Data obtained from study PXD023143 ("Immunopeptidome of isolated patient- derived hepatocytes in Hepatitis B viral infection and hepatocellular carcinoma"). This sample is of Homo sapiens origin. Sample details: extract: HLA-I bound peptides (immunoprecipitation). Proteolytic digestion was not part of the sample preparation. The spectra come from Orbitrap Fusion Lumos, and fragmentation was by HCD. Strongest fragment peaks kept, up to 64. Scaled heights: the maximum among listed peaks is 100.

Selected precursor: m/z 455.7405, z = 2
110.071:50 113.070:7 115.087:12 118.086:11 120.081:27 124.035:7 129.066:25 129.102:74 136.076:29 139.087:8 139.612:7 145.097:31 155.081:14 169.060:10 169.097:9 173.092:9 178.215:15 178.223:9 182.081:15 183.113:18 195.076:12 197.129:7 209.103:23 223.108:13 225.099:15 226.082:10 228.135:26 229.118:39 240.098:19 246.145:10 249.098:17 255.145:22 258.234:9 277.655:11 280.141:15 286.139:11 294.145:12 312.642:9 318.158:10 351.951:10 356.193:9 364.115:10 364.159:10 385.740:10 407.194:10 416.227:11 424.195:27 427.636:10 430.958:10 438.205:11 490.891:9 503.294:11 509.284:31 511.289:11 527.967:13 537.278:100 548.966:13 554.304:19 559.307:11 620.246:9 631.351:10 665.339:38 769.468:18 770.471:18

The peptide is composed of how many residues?
Peptide length = 9 residues.

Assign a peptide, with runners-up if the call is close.
AHASGLQQV
Confidence: very strong, 99%
Not ruled out: none found

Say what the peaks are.
118.086 y1; 246.145 y2; 209.103 b2; 280.141 b3; 424.195 b5; 537.278 b6; 665.339 b7; 228.135 y2-H2O; 229.118 y2-NH3; 356.193 y3-H2O; 509.284 a6; 110.071 imm(H)

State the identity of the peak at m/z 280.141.
You are looking at b3 at m/z 280.141, which corresponds to the first 3 residues (AHA), charge 1+.